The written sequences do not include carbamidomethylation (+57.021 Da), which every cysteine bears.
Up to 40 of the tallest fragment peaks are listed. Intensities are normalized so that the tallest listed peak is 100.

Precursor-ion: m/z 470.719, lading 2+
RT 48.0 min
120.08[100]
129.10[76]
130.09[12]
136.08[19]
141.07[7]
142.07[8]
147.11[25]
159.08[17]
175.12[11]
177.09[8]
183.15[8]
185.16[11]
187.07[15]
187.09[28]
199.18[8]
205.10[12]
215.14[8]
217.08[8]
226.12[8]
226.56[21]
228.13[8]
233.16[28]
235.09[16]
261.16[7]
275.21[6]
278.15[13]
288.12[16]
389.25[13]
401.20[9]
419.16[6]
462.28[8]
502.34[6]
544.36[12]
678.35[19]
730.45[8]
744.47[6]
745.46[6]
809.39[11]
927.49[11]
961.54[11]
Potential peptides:
#1 MMTDALMK (confidence 0.99)
Modified residues: none | Chemical formula: C38H69N9O12S3 | Share of listed intensity explained: 27% | Source protein: ABC-type transport system, periplasmic component/surface lipoprotein (Ferpe_0004, H9U9H4) | Organism: Fervidobacterium pennivorans | Peptide ends: one end was not made by the enzyme
Fragment annotation:
129.10	y1-H2O
130.09	y1-NH3
147.11	y1
235.09	a2
278.15	y2
678.35	y6
809.39	y7

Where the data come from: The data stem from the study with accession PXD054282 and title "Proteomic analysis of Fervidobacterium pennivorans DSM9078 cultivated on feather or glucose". Sampled organism(s): Fervidobacterium pennivorans DSM 9078. Enzyme: trypsin. Data were collected on Orbitrap Exploris 480.